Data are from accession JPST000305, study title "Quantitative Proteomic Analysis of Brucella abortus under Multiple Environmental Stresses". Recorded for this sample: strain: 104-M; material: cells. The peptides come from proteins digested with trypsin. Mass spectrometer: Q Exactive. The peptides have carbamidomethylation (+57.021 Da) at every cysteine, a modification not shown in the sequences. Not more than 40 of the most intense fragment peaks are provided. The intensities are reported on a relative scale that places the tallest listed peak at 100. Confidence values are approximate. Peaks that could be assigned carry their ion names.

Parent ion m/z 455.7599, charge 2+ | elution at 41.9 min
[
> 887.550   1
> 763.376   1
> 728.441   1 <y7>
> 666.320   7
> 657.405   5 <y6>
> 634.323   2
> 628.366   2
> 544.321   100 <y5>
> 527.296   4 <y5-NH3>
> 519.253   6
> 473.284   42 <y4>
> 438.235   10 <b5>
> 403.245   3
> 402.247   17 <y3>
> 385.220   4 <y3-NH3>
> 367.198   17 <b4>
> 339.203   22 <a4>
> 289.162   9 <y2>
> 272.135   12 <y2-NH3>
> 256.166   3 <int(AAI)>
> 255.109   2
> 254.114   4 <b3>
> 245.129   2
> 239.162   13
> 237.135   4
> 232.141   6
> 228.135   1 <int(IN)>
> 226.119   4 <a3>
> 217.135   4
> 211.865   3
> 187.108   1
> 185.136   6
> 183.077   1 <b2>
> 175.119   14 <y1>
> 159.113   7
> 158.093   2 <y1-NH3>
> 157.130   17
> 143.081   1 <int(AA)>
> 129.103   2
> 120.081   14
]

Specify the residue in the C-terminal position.
Arginine, R.

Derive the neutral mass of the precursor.
Neutral mass = 2 × (m/z − 1.00728) = 909.505 Da.

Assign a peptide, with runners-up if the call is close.
(pyro)-QAAIAAINR
Posterior probability: 99%